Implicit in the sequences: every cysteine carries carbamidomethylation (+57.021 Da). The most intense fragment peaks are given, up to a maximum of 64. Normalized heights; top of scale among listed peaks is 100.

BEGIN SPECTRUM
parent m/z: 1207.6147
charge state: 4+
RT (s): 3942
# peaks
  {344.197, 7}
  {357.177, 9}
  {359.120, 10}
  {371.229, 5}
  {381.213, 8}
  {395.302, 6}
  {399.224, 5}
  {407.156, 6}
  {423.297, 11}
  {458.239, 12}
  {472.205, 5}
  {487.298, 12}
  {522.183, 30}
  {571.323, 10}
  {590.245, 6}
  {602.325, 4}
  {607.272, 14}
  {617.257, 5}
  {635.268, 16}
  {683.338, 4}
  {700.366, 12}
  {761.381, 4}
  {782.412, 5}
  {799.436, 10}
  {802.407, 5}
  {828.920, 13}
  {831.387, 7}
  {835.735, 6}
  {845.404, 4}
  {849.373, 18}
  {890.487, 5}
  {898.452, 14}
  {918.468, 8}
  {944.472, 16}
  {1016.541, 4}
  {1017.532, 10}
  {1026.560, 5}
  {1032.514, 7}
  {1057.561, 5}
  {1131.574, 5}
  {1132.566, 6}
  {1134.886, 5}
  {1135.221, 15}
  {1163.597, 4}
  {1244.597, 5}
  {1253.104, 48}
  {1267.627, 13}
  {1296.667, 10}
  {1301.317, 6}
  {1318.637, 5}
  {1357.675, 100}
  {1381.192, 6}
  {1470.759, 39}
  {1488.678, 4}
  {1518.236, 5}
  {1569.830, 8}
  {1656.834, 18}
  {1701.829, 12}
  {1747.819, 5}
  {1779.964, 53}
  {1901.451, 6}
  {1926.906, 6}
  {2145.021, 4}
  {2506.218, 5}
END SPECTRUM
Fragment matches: none made
Best hit: no confident match

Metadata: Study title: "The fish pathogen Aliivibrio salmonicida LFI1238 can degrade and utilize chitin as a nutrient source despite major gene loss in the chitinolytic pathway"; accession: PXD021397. The sample comes from Aliivibrio salmonicida LFI1238. Conditions of this sample: strain: LFI1238; medium: minimal medium with 1% beta-chitin as sole carbon source; time: mid-exponential phase. enzyme=trypsin. Note that the data were acquired on Q Exactive with HCD fragmentation.